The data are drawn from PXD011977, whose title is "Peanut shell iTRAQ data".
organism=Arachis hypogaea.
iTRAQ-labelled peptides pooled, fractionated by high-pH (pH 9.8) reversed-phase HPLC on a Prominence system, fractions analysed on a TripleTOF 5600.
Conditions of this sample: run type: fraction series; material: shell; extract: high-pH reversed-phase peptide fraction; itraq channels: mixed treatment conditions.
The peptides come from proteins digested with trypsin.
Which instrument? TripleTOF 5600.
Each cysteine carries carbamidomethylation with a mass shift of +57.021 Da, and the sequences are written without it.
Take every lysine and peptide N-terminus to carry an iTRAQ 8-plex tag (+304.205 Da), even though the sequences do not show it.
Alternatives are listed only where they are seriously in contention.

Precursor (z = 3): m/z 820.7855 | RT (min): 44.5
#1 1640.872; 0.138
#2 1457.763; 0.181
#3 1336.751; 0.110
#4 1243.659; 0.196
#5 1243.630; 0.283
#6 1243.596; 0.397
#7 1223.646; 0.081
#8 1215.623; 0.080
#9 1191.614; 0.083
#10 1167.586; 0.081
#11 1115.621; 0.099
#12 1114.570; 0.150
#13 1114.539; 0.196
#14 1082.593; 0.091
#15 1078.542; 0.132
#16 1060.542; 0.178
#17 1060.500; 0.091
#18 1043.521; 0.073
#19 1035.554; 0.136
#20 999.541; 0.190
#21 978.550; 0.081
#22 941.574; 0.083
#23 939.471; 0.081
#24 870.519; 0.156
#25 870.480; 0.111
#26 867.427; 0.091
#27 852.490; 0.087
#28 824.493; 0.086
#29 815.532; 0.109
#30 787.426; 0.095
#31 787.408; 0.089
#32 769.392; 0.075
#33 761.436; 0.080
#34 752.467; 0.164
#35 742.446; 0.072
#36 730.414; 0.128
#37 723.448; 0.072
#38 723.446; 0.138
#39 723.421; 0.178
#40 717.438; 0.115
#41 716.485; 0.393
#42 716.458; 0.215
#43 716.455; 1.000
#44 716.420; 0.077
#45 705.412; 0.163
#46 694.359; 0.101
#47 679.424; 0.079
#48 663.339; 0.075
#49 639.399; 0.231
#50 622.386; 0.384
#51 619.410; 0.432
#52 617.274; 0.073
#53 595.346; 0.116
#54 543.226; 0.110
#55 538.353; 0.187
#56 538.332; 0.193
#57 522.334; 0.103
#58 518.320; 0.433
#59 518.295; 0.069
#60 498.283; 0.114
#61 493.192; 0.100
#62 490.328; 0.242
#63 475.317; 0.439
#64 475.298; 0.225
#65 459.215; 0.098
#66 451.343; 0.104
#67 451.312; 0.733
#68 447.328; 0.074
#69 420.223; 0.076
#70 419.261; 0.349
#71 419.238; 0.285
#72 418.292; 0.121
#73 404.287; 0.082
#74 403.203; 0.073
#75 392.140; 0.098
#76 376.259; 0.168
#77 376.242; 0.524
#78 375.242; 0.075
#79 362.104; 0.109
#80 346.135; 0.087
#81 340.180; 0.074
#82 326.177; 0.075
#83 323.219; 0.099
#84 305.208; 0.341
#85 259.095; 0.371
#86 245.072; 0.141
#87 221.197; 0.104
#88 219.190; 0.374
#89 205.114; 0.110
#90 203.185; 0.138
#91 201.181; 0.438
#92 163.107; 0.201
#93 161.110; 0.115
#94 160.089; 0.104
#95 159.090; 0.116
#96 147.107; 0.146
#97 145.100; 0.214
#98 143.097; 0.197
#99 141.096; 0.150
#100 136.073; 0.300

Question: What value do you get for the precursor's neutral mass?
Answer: Neutral mass = 3 × (m/z − 1.00728) = 2459.335 Da.

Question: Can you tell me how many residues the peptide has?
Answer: It contains 17 residues.

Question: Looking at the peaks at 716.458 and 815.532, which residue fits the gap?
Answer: Difference 99.074, in line with valine (V) (residue mass 99.068).

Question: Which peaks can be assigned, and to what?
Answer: y1+ 451.312, y3+ 619.410, y4+ 716.458, y5+ 815.532, b2+ 475.317, b3+ 622.386, b4+ 723.446, b5+ 870.519, b6+ 999.541, b7+ 1114.570, b8+ 1243.630, b10+ 1457.763, y12-NH3++ 787.408, b4-H2O+ 705.412, b5-H2O+ 852.490, a2+ 447.328, a8+ 1215.623, internal TFED 493.192

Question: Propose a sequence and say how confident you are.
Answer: AVFTFEDEITSTVPPAK
P(correct): 99%

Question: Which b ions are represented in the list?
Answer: b2, b3, b4, b5, b6, b7, b8 and b10.